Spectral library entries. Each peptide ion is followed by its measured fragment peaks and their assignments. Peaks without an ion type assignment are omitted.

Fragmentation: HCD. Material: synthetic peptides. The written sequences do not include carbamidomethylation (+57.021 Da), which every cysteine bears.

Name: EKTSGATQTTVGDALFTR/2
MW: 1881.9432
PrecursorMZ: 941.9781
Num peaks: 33
175.119 4 y(1)
240.134 8 b(2)-H2O
258.145 4 b(2)
276.167 3 y(2)
341.180 3 b(3)-H2O
359.192 6 b(3)
423.236 6 y(3)
446.223 3 b(4)
536.327 3 y(4)
556.275 4 b(6)-H2O
574.283 3 b(6)
596.299 2 y(11)-NH3(2+)
607.356 16 y(5)
675.338 4 b(7)
779.404 18 y(7)
785.373 2 b(8)-H2O
803.382 4 b(8)
813.410 6 y(16)(2+)
877.458 7 y(17)(2+)
878.467 8 y(8)
904.433 4 b(9)
932.974 100 p-H2O(2+)
979.523 10 y(9)
1080.576 10 y(10)
1086.535 2 b(11)-H2O
1104.558 6 b(11)
1208.631 7 y(11)
1276.607 8 b(13)
1309.673 9 y(12)
1437.736 6 y(14)
1460.731 3 b(15)
1524.768 7 y(15)
1625.831 7 y(16)
Estimated confidence: near certain